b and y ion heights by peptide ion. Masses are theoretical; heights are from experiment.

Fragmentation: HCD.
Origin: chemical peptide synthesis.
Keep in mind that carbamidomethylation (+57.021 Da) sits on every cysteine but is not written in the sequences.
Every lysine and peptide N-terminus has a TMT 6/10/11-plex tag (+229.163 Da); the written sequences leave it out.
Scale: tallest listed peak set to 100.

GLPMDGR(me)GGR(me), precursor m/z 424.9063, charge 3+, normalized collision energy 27
189.135|1 y1; 265.662|100 y5 2+; 287.192|1 b1; 303.178|3 y3; 323.175|1 y6 2+;
400.276|10 b2; 437.222|3 y8 2+; 628.369|1 b4; 743.396|27 b5

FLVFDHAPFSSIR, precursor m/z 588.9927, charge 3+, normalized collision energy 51
175.119|36 y1; 288.203|5 y2; 375.235|4 y3; 377.239|99 b1; 389.216|1 y7 2+;
462.267|9 y4; 490.323|100 b2; 494.776|1 b6 2+; 589.391|53 b3; 609.336|13 y5;
706.388|24 y6; 736.460|9 b4; 777.425|5 y7; 851.486|29 b5; 914.484|1 y8

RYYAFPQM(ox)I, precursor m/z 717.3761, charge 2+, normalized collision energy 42
132.102|14 y1; 279.137|28 y2; 386.271|40 b1; 392.221|56 b4 2+; 465.755|100 b5 2+;
504.249|7 y4; 514.282|86 b6 2+; 549.335|13 b2; 578.311|73 b7 2+; 712.398|31 b3;
783.435|90 b4; 930.503|97 b5; 1027.556|5 b6; 1155.615|17 b7

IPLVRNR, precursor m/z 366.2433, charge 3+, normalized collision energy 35
175.119|18 y1; 272.669|3 y4 2+; 289.162|10 y2; 329.211|2 y5 2+; 343.254|100 b1;
377.738|65 y6 2+; 404.784|4 b5 2+; 440.307|6 b2; 445.263|1 y3; 461.805|2 b6 2+;
544.331|2 y4; 553.391|21 b3; 652.460|2 b4; 657.415|2 y5; 754.468|9 y6

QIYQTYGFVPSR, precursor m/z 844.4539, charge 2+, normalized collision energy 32
175.119|36 y1; 262.151|5 y2; 358.229|100 b1; 359.204|53 y3; 458.272|11 y4;
471.313|53 b2; 605.341|4 y5; 634.376|24 b3; 662.362|17 y6; 762.435|30 b4;
825.425|18 y7; 863.482|26 b5; 926.473|19 y8; 1026.546|11 b6; 1054.532|26 y9;
1083.567|31 b7; 1217.595|65 y10; 1230.636|32 b8; 1329.704|35 b9; 1330.679|67 y11

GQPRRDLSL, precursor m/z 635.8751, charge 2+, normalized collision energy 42
132.102|10 y1; 219.134|19 y2; 287.192|34 b1; 334.706|16 b4 2+; 412.756|58 b5 2+;
415.250|100 b2; 470.270|72 b6 2+; 512.303|3 b3; 526.812|33 b7 2+; 570.328|51 b8 2+;
603.346|27 y5; 668.404|24 b4; 856.500|10 y7

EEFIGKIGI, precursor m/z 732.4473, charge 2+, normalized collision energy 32
359.213|32 b1; 488.255|40 b2; 581.847|74 b6 2+; 635.324|32 b3; 638.389|100 b7 2+;
659.465|7 y4; 666.900|41 b8 2+; 716.487|54 y5; 748.408|35 b4; 805.429|7 b5;
829.571|17 y6; 976.639|25 y7; 1105.682|18 y8

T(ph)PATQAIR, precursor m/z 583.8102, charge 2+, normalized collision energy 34
175.119|29 y1; 288.203|2 y2; 359.240|3 y3; 411.184|71 b1; 487.299|5 y4;
579.274|4 b3; 588.346|8 y5; 659.383|6 y6; 756.436|100 y7; 879.417|5 b6;
992.502|3 b7

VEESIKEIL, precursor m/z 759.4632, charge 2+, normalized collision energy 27
329.239|12 b1; 458.281|10 b2; 572.853|12 b6 2+; 587.324|9 b3; 637.374|43 b7 2+;
674.356|3 b4; 693.916|100 b8 2+; 731.486|6 y4; 787.440|4 b5; 844.570|3 y5;
931.603|6 y6; 1060.645|7 y7; 1189.688|10 y8

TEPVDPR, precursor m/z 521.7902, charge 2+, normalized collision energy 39
175.119|15 y1; 272.172|100 y2; 331.218|5 b1; 460.260|15 b2; 557.313|1 b3;
656.382|3 b4; 771.409|43 b5

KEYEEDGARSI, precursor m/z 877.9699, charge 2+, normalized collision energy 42
132.102|2 y1; 219.134|5 y2; 375.235|4 y3; 446.272|3 y4; 503.294|100 y5;
569.313|4 b5 2+; 587.428|14 b1; 618.321|10 y6; 626.827|18 b6 2+; 655.337|11 b7 2+;
690.856|4 b8 2+; 716.471|8 b2; 747.363|6 y7; 768.907|3 b9 2+; 812.423|1 b10 2+;
876.406|2 y8; 879.534|3 b3; 1008.577|4 b4; 1039.469|5 y9; 1137.619|3 b5;
1168.512|2 y10; 1252.646|10 b6; 1309.668|1 b7; 1380.705|3 b8

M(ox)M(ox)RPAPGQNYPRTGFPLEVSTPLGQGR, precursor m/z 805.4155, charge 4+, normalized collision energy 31
314.182|40 y6 2+; 627.357|100 y6; 728.405|20 y7; 815.437|60 y8; 914.505|40 y9

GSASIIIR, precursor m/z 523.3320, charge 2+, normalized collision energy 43
175.119|100 y1; 287.192|7 b1; 288.203|10 y2; 374.224|8 b2; 401.287|6 y3;
445.261|16 b3; 514.371|2 y4; 532.293|92 b4; 645.377|70 b5; 672.440|3 y6;
758.461|23 b6; 759.472|10 y7

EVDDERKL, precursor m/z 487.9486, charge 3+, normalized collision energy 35
323.234|9 y3 2+; 359.213|5 b1; 387.755|100 y4 2+; 445.269|13 y5 2+; 458.281|4 b2;
487.243|1 b6 2+; 489.360|7 y2; 552.317|2 y7 2+; 573.308|12 b3; 688.335|43 b4;
817.378|1 b5